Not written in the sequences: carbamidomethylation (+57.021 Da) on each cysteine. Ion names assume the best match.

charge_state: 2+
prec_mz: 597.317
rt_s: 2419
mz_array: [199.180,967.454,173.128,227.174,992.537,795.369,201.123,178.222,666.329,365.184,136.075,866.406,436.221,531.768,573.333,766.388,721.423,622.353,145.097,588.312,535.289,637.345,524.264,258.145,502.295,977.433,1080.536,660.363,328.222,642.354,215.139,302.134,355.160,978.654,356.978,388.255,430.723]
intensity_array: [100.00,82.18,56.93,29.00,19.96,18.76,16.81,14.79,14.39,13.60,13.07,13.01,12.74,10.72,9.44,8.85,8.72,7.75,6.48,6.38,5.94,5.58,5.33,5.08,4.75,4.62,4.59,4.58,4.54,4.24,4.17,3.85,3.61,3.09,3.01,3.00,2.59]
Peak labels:
365.184,y3
436.221,y4
535.289,y5
666.329,y6
795.369,y7
866.406,y8
967.454,y9
1080.536,y10
227.174,b2
328.222,b3
531.768,y10-H2O++
199.180,a2
588.312,precursor-H2O++
215.139,internal IT
258.145,internal VAS
302.134,internal TAE
Putative peptide: IITAEMVASMK - 99%
Modified residues: none | Chemical formula: C51H92N12O16S2 | Calculated mass: 1192.6196 Da | Backbone bonds with an ion: 8 of 10 | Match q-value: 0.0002
Apparently also in the isolation window: HLLCLEYSTVAIQNK (3+, m/z 596.98): y4 502.295, b4 524.264, y5 573.333, b5 637.345, b6 766.388

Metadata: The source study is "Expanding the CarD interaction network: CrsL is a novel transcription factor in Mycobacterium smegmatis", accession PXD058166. The biological source of the sample is Mycolicibacterium smegmatis. The enzyme used for digestion was trypsin. Spectra from Orbitrap Fusion Lumos, fragmentation method HCD.